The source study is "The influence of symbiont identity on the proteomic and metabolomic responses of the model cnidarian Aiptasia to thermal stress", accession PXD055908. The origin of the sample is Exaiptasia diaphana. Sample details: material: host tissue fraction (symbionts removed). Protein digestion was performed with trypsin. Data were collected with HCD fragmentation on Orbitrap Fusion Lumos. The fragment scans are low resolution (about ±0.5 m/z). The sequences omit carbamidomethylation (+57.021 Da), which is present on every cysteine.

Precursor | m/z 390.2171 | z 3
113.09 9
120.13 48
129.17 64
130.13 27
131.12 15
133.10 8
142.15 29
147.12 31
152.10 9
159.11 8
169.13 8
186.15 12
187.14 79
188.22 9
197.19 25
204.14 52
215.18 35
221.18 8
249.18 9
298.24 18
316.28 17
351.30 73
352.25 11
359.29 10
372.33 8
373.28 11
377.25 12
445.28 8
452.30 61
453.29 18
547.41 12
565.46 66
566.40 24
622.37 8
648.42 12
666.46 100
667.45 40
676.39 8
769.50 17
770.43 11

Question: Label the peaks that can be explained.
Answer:
120.13 imm. F
129.17 y1-H2O+
147.12 y1+
159.11 b2+
197.19 y3++
372.33 a4+
547.41 b5+
622.37 y5+
769.50 y6+
770.43 y6+ M+1

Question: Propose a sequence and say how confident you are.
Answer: GTIKFNDFVK
Reliability: confident, 98%

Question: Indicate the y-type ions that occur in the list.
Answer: y1, y3, y5 and y6.

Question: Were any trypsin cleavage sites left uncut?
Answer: 1, after K4.

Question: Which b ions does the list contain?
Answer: b2 and b5.

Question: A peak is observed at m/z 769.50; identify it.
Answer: For m/z 769.50, the assignment is y6+: the last 6 residues (FNDFVK), charge 1+.